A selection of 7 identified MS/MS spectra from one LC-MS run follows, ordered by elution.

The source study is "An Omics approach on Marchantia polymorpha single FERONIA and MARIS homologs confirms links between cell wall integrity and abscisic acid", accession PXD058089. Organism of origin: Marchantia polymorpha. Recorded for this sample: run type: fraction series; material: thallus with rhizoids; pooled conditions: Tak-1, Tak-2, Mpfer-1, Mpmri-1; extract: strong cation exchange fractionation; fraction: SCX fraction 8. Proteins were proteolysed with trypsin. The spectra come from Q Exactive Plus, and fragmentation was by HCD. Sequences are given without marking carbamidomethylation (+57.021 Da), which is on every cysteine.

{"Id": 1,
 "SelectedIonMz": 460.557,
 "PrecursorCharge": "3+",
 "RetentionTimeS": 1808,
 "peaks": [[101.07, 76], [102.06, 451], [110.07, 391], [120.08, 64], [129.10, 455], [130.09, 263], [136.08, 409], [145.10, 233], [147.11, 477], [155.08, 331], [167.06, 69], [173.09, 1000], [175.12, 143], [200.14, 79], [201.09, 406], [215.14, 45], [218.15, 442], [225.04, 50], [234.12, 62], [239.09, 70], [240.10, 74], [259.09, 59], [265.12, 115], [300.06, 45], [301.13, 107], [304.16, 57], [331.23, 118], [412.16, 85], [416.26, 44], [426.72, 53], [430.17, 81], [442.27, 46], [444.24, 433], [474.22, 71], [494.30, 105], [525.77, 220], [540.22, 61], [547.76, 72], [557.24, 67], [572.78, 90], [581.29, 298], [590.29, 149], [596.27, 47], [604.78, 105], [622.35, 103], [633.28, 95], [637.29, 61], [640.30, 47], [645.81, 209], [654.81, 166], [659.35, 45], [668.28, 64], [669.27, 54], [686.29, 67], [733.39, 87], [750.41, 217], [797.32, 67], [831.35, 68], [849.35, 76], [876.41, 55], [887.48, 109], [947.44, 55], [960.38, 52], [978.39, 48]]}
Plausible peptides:
* AEEYHQQYLAK (0.99)
Formula: C62H90N16O20; Neutral mass: 1378.649 Da
Peak assignments: 147.11 = y1 | 218.15 = y2 | 331.23 = y3 | 494.30 = y4 | 622.35 = y5 | 750.41 = y6 | 887.48 = y7 | 444.24 = y7++ | 525.77 = y8++ | 590.29 = y9++ | 654.81 = y10++ | 201.09 = b2 | 129.10 = y1-H2O | 130.09 = y1-NH3 | 200.14 = y2-H2O | 733.39 = y6-NH3 | 581.29 = y9-H2O++ | 645.81 = y10-H2O++ | 173.09 = a2 | 259.09 = int. EE | 301.13 = int. YH | 412.16 = int. EYH-H2O | 430.17 = int. EYH | 557.24 = int. YHQQ | 101.07 = imm. Q | 102.06 = imm. E | 110.07 = imm. H | 136.08 = imm. Y

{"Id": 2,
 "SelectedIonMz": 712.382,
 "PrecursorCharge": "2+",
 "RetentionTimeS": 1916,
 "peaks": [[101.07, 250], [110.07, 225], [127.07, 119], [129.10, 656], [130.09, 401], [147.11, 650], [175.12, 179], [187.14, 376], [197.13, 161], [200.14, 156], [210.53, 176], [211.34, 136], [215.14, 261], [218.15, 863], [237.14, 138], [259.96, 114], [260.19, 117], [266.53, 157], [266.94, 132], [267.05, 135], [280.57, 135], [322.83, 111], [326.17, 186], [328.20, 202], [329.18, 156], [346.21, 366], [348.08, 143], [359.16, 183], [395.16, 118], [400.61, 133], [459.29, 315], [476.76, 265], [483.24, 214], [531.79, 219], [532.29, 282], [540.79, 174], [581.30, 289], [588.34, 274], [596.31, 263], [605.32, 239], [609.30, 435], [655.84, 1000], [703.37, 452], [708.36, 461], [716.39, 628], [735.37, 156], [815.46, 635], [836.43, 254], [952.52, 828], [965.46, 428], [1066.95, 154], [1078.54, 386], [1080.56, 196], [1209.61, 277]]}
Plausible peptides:
* ITEQHVQELQAK (0.99)
Formula: C61H102N18O21; Neutral mass: 1422.749 Da
Peak assignments: 147.11 = y1 | 218.15 = y2 | 346.21 = y3 | 459.29 = y4 | 588.34 = y5 | 716.39 = y6 | 815.46 = y7 | 952.52 = y8 | 476.76 = y8++ | 1080.56 = y9 | 540.79 = y9++ | 1209.61 = y10 | 605.32 = y10++ | 655.84 = y11++ | 215.14 = b2 | 609.30 = b5 | 708.36 = b6 | 836.43 = b7 | 965.46 = b8 | 483.24 = b8++ | 1078.54 = b9 | 129.10 = y1-H2O | 130.09 = y1-NH3 | 200.14 = y2-H2O | 328.20 = y3-H2O | 329.18 = y3-NH3 | 531.79 = y9-H2O++ | 532.29 = y9-NH3++ | 596.31 = y10-H2O++ | 197.13 = b2-H2O | 326.17 = b3-H2O | 187.14 = a2 | 581.30 = a5 | 703.37 = precursor-H2O++ | 359.16 = int. TEQ | 395.16 = int. EQH | 101.07 = imm. Q | 110.07 = imm. H

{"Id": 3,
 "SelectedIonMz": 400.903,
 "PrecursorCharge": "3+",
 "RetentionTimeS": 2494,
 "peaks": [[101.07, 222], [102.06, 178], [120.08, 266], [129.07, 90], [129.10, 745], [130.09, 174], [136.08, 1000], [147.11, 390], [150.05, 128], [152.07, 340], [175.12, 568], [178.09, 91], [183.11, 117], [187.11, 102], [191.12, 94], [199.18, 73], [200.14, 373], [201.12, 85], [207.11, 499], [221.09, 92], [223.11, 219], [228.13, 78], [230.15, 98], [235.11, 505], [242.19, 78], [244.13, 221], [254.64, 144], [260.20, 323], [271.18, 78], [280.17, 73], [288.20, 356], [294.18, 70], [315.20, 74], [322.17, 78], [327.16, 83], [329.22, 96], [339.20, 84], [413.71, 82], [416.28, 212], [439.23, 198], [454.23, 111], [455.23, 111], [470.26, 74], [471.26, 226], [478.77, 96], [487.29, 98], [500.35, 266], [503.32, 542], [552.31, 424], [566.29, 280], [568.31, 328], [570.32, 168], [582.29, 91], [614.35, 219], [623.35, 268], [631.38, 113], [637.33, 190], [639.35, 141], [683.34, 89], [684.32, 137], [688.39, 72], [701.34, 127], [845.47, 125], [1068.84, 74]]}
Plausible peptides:
* NLKDVQSGVLK (0.99)
Formula: C52H93N15O17; Neutral mass: 1199.687 Da
Peak assignments: 147.11 = y1 | 260.20 = y2 | 416.28 = y4 | 503.32 = y5 | 631.38 = y6 | 845.47 = y8 | 487.29 = y9++ | 228.13 = b2 | 471.26 = b4 | 570.32 = b5 | 129.10 = y1-H2O | 130.09 = y1-NH3 | 242.19 = y2-H2O | 614.35 = y6-NH3 | 478.77 = y9-NH3++ | 339.20 = b3-NH3 | 454.23 = b4-NH3 | 552.31 = b5-H2O | 200.14 = a2 | 244.13 = int. SGV | 101.07 = imm. Q

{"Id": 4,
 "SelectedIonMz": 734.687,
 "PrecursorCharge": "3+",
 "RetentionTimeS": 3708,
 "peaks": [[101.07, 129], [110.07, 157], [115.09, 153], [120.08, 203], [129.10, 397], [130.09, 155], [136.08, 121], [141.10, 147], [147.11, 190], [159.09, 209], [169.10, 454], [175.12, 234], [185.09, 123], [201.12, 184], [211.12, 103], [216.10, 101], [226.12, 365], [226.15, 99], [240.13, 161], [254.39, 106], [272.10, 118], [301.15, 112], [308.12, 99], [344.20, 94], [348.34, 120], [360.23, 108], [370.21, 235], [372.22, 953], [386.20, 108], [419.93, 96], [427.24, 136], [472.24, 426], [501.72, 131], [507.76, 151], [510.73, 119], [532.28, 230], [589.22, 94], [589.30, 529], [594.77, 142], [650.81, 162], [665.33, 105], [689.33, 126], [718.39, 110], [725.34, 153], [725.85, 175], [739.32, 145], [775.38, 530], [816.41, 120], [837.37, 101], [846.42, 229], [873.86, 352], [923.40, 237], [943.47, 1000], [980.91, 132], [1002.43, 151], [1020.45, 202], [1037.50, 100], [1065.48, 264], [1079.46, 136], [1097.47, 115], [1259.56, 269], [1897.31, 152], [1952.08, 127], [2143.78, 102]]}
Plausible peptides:
* FADHPNGPPSPAAPAWGGAGTAR (0.90)
Formula: C98H140N30O29; Neutral mass: 2201.039 Da
Peak assignments: 175.12 = y1 | 532.28 = y6 | 589.30 = y7 | 775.38 = y8 | 846.42 = y9 | 943.47 = y10 | 472.24 = y10++ | 507.76 = y11++ | 739.32 = b7 | 1020.45 = b10 | 510.73 = b10++ | 594.77 = b12++ | 1259.56 = b13 | 1002.43 = b10-H2O | 501.72 = b10-H2O++ | 240.13 = int. PAA | 301.15 = int. AGTA | 110.07 = imm. H | 120.08 = imm. F | 159.09 = imm. W

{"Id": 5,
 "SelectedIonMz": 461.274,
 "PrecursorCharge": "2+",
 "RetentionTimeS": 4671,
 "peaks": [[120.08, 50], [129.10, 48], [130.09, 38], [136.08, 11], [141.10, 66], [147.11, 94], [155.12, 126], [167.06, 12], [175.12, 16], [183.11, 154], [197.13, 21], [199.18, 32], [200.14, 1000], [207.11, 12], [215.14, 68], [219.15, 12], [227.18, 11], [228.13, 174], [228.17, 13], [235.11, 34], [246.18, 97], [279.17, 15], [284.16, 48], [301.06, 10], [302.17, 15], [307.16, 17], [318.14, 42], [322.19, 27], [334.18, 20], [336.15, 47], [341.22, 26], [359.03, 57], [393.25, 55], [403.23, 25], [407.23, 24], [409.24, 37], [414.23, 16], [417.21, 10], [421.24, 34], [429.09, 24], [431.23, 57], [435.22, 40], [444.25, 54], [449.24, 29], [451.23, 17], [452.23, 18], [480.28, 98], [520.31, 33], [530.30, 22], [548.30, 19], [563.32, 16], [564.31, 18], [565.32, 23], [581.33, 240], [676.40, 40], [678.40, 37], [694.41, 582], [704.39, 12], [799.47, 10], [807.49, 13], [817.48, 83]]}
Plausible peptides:
* NILTSFVK (0.99)
Formula: C43H72N10O12; Neutral mass: 920.533 Da
Peak assignments: 147.11 = y1 | 246.18 = y2 | 393.25 = y3 | 480.28 = y4 | 581.33 = y5 | 694.41 = y6 | 807.49 = y7 | 228.13 = b2 | 341.22 = b3 | 129.10 = y1-H2O | 130.09 = y1-NH3 | 228.17 = y2-H2O | 563.32 = y5-H2O | 676.40 = y6-H2O | 200.14 = a2 | 197.13 = int. LT-H2O | 199.18 = int. IL-CO | 207.11 = int. SF-CO | 215.14 = int. LT | 227.18 = int. IL | 235.11 = int. SF | 284.16 = int. LTS-H2O | 302.17 = int. LTS | 318.14 = int. TSF-H2O | 334.18 = int. SFV | 336.15 = int. TSF | 435.22 = int. TSFV | 449.24 = int. LTSF | 120.08 = imm. F

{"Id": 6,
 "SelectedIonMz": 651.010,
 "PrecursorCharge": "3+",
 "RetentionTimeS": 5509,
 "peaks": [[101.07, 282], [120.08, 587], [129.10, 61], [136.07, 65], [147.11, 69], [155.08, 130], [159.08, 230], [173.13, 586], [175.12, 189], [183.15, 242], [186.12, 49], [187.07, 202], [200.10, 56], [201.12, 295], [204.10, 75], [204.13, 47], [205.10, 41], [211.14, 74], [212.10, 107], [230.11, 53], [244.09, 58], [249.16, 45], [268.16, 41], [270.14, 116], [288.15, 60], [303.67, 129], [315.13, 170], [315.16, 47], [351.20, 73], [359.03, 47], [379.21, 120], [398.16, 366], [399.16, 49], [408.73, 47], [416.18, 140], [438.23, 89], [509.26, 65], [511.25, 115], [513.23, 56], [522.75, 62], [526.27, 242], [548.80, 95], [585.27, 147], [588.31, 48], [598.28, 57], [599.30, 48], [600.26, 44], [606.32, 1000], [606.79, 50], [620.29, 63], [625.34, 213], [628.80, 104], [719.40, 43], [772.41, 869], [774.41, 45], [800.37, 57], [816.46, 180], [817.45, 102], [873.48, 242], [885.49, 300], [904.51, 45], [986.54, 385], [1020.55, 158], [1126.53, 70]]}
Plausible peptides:
* SLSLSENSLFGPIPASFGK (0.99)
Formula: C89H139N21O28; Neutral mass: 1950.008 Da
Peak assignments: 147.11 = y1 | 204.13 = y2 | 351.20 = y3 | 438.23 = y4 | 606.32 = y6 | 303.67 = y6++ | 719.40 = y7 | 816.46 = y8 | 408.73 = y8++ | 873.48 = y9 | 1020.55 = y10 | 201.12 = b2 | 288.15 = b3 | 129.10 = y1-H2O | 186.12 = y2-H2O | 588.31 = y6-H2O | 270.14 = b3-H2O | 599.30 = b6-H2O | 800.37 = b8-H2O | 173.13 = a2 | 268.16 = int. GPI | 315.16 = int. NSL | 120.08 = imm. F
Apparently also in the isolation window: DAQTIFVFGFR (2+, m/z 650.84): 175.12 = y1 | 187.07 = b2 | 315.13 = b3 | 379.21 = y3 | 416.18 = b4 | 526.27 = y4 | 625.34 = y5 | 772.41 = y6 | 885.49 = y7 | 986.54 = y8

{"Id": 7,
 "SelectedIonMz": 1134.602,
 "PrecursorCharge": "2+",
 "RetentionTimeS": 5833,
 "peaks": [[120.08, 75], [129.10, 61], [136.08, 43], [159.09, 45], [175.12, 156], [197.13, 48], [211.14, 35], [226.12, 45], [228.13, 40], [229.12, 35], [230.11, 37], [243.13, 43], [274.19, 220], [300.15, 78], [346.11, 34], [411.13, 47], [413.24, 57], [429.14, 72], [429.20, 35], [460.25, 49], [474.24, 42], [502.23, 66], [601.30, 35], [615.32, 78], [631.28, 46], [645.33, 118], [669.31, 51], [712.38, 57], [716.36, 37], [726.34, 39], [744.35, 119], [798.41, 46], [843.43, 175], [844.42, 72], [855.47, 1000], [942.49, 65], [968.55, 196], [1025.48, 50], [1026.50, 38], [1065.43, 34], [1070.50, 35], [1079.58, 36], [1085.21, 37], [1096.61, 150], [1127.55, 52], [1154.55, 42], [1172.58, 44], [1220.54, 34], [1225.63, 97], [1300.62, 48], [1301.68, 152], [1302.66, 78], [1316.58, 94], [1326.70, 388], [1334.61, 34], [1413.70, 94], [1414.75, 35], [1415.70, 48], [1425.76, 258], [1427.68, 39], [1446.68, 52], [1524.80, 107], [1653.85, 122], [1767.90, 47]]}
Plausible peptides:
* AMEGLLEVVTEQIPIGQADVR (0.99)
Formula: C98H166N26O33S; Neutral mass: 2267.189 Da
Peak assignments: 175.12 = y1 | 274.19 = y2 | 460.25 = y4 | 645.33 = y6 | 855.47 = y8 | 968.55 = y9 | 1096.61 = y10 | 1326.70 = y12 | 1425.76 = y13 | 1653.85 = y15 | 502.23 = b5 | 615.32 = b6 | 744.35 = b7 | 843.43 = b8 | 942.49 = b9 | 1172.58 = b11 | 1079.58 = y10-NH3 | 726.34 = b7-H2O | 474.24 = a5 | 716.36 = a7 | 211.14 = int. IP | 229.12 = int. EV | 243.13 = int. LE | 300.15 = int. EGL | 413.24 = int. EGLL